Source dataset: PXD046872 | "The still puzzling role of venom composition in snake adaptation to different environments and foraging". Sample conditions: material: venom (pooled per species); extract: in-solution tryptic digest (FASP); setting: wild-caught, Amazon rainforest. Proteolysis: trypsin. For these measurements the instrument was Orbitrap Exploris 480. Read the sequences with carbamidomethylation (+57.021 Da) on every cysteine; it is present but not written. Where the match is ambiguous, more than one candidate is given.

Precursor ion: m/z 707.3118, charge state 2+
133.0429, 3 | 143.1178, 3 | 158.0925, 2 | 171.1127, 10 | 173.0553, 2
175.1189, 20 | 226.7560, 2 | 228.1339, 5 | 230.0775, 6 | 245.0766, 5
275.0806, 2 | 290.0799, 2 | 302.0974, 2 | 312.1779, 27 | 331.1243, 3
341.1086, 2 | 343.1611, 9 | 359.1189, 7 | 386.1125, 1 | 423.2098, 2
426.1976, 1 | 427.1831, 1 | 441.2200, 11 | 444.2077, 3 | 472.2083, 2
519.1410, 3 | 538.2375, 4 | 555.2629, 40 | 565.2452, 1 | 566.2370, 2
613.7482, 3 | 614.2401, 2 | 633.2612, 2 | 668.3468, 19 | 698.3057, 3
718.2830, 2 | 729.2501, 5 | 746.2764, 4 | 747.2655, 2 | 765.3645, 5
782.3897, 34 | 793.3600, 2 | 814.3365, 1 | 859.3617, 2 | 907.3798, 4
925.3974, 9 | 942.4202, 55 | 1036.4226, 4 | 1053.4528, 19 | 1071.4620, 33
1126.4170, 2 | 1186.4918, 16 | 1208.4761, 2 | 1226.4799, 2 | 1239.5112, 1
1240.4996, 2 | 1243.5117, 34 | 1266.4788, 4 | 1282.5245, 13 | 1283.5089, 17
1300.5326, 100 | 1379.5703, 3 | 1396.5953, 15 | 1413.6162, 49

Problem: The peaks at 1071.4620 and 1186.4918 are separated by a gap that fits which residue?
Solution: The observed gap, 115.0298, agrees with the residue mass of aspartate (D), 115.0269.

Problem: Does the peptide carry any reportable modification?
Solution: None to report.

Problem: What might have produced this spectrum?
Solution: IGGDECNINEHR
ID confidence: confident, 99%

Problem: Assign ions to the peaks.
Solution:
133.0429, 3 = C(cam) immonium | 143.1178, 3 = a2 | 158.0925, 2 = y1-NH3 | 171.1127, 10 = b2 | 173.0553, 2 = GD internal
175.1189, 20 = y1 | 226.7560, 2 = ? | 228.1339, 5 = b3 | 230.0775, 6 = GGD internal | 245.0766, 5 = DE internal
275.0806, 2 = CN internal | 290.0799, 2 = EC internal | 302.0974, 2 = GDE internal | 312.1779, 27 = y2 | 331.1243, 3 = ?
341.1086, 2 = ? | 343.1611, 9 = b4 | 359.1189, 7 = GGDE internal | 386.1125, 1 = ? | 423.2098, 2 = y3-H2O
426.1976, 1 = ? | 427.1831, 1 = ? | 441.2200, 11 = y3 | 444.2077, 3 = a5 | 472.2083, 2 = b5
519.1410, 3 = ? | 538.2375, 4 = y4-NH3 | 555.2629, 40 = y4 | 565.2452, 1 = ? | 566.2370, 2 = ?
613.7482, 3 = y10-NH3(2+) | 614.2401, 2 = ? | 633.2612, 2 = ? | 668.3468, 19 = y5 | 698.3057, 3 = parent-H2O(2+)
718.2830, 2 = a7 | 729.2501, 5 = b7-NH3 | 746.2764, 4 = b7 | 747.2655, 2 = ? | 765.3645, 5 = y6-NH3
782.3897, 34 = y6 | 793.3600, 2 = ? | 814.3365, 1 = ? | 859.3617, 2 = b8 | 907.3798, 4 = ?
925.3974, 9 = y7-NH3 | 942.4202, 55 = y7 | 1036.4226, 4 = ? | 1053.4528, 19 = y8-H2O | 1071.4620, 33 = y8
1126.4170, 2 = ? | 1186.4918, 16 = y9 | 1208.4761, 2 = ? | 1226.4799, 2 = y10-NH3 | 1239.5112, 1 = b11
1240.4996, 2 = ? | 1243.5117, 34 = y10 | 1266.4788, 4 = ? | 1282.5245, 13 = y11-H2O | 1283.5089, 17 = y11-NH3
1300.5326, 100 = y11 | 1379.5703, 3 = ? | 1396.5953, 15 = ? | 1413.6162, 49 = parent